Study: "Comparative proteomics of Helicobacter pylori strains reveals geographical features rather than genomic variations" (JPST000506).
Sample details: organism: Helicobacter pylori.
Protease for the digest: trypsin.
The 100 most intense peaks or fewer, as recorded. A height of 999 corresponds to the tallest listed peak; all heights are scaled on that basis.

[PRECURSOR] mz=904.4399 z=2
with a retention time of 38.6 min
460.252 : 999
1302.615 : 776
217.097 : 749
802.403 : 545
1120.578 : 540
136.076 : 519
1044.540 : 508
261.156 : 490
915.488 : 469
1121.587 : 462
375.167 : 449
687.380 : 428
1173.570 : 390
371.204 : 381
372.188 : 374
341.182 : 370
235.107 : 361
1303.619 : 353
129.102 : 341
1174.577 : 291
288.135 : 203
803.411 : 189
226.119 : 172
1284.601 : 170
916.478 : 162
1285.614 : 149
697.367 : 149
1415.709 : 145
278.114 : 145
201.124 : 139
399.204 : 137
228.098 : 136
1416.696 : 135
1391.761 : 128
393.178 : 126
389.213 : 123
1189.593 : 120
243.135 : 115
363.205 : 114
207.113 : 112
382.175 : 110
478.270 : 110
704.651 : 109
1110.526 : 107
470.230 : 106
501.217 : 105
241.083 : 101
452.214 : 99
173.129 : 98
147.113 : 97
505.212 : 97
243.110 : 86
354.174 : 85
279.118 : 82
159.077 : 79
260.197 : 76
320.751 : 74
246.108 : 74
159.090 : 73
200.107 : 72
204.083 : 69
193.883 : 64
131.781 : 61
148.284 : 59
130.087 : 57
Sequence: FSASLEEELDNIAQNK, probability 0.99
Modifications: none | Formula: C77H122N20O30 | Precursor mass error: +0.9 ppm | Explained intensity: 71% | Backbone bonds with an ion: 12 of 15 | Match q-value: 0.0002 | Protein match: DNA topoisomerase 1 (topA, P55991) | Protein positions: 519-534 | Precursor neutral mass: 1806.865 Da
Peak identities:
mz,ion
147.11,y1
261.16,y2
389.21,y3
460.25,y4
687.38,y6
802.40,y7
915.49,y8
1044.54,y9
1173.57,y10
1302.62,y11
1415.71,y12
235.11,b2
393.18,b4
129.10,y1-H2O
130.09,y1-NH3
371.20,y3-H2O
372.19,y3-NH3
1284.60,y11-H2O
217.10,b2-H2O
288.14,b3-H2O
375.17,b4-H2O
207.11,a2
159.08,SA internal
173.13,SL-CO internal
200.11,AQ internal
201.12,SL internal
228.10,SAS-H2O internal
243.11,QN internal
243.14,LE internal
246.11,SAS internal
501.22,LEEE internal
803.41,y7+i
916.48,y8+i
1174.58,y10+i
1285.61,y11-H2O+i
1303.62,y11+i
1416.70,y12+i